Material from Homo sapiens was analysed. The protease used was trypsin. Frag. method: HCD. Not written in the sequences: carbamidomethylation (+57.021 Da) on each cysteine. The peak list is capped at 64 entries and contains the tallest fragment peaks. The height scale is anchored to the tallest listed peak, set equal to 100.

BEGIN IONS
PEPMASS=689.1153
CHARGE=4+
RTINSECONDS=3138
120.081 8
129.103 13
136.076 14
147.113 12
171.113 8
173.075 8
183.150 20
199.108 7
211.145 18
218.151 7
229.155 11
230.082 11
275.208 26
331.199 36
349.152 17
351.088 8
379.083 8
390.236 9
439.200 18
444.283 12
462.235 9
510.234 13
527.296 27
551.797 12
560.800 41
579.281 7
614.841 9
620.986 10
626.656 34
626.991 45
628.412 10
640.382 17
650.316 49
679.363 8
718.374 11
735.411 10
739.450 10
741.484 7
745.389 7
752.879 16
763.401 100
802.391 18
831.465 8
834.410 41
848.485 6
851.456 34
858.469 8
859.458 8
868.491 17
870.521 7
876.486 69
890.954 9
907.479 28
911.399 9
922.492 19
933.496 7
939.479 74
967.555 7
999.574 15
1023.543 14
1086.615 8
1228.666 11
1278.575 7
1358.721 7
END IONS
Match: KSYEAALLPLYM[Oxidation]EGGFVEVIHDKK
Estimated confidence: near certain
Chemical formula: C127H197N29O37S; Error: +6.4 ppm; Protein's organism: Homo sapiens; Neutral mass: 2752.432 Da; Residues whose order the peaks leave open: K1-A5, G14-F16
Identified fragments:
120.081,immonium F
129.103,y1-H2O
136.076,immonium Y
147.113,y1
183.150,LP-CO internal
199.108,b2-NH3
211.145,LP internal
275.208,y2
390.236,y3
527.296,y4
579.281,b5
614.841,y11(2+)
626.656,y16(3+)
626.991,y16(3+) M+1
640.382,y5
650.316,b6
679.363,y12(2+)
735.411,a7
739.450,y6
745.389,b7-H2O
752.879,y13(2+)
763.401,b7
834.410,y14(2+)
848.485,a8
858.469,b8-H2O
859.458,b8-NH3
868.491,y7
876.486,b8
890.954,y15(2+)
907.479,y16-CH4SO(2+)
939.479,y16(2+)
967.555,y8
1086.615,b10
1228.666,y11